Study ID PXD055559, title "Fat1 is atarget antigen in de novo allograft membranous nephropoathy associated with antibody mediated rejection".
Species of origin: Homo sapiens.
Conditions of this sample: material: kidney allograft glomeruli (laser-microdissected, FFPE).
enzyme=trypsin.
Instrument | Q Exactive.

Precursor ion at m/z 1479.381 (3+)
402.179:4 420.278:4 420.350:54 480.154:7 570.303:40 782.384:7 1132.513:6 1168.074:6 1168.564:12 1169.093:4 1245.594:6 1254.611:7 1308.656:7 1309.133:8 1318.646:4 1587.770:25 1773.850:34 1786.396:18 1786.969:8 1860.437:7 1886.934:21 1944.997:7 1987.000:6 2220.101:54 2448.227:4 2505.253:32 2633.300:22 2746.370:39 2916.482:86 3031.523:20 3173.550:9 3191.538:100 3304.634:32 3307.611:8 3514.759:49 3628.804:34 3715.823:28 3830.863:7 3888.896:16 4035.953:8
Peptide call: AGIC(cam)FGDSGGPLIC(cam)DGIIQGIDSFVIWGC(cam)ATRLFPDFFTR
Est. probability: 99%
Formula: C201H299N51O57S3
Calculated monoisotopic mass: 4435.1228 Da
Backbone bonds with an ion: 21 of 39
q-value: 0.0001
Protein match: Myeloblastin (PRTN3, P24158)
Location: 196-235
Matched peaks:
ion	m/z
y4	570.303
y6	782.384
y13	1587.770
y14	1773.850
y15	1886.934
y18	2220.101
y19 2+	1168.074
y20	2448.227
y21	2505.253
y22	2633.300
y23	2746.370
y25	2916.482
y26	3031.523
y27	3191.538
y28	3304.634
y30	3514.759
y31 2+	1786.396
y32	3628.804
y33	3715.823
y34	3830.863
b4	402.179
b12	1132.513
b13	1245.594
y27-H2O	3173.550
internal C(cam)FGD	480.154